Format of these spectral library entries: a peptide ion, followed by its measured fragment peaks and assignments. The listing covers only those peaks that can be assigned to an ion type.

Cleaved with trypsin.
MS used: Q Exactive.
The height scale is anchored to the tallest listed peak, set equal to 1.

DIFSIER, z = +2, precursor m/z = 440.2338
201.124|1.00 a2; 651.348|0.52 y5; 120.081|0.37 imm. F; 504.280|0.27 y4; 175.119|0.20 y1; 287.136|0.08 y2-NH3; 417.248|0.07 y3; 229.119|0.06 b2; 235.108|0.04 int. FS; 634.328|0.04 y5-NH3
633.338|0.04 y5-H2O; 304.162|0.03 y2; 207.114|0.03 int. FS-CO; 158.093|0.03 y1-NH3; 400.221|0.02 y3-NH3; 243.134|0.02 int. IE; 217.098|0.02 int. FS-H2O; 112.087|0.01 imm. R-NH3; 215.140|0.01 int. IE-CO
Estimated confidence: 95%

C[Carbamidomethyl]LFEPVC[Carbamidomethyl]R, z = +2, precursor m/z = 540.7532
246.127|1.00 a2; 807.383|0.86 y6; 531.272|0.72 y4; 120.081|0.38 imm. F; 133.043|0.30 a1; 175.120|0.22 y1; 660.313|0.21 y5; 274.122|0.16 b2; 514.243|0.16 y4-NH3; 318.122|0.13 y2-NH3
102.055|0.12 imm. E; 169.134|0.06 int. PV-CO; 277.117|0.06 int. FE; 421.188|0.05 b3; 197.128|0.04 int. PV; 434.221|0.04 y3; 335.150|0.03 y2; 158.092|0.03 y1-NH3
Estimated confidence: 99%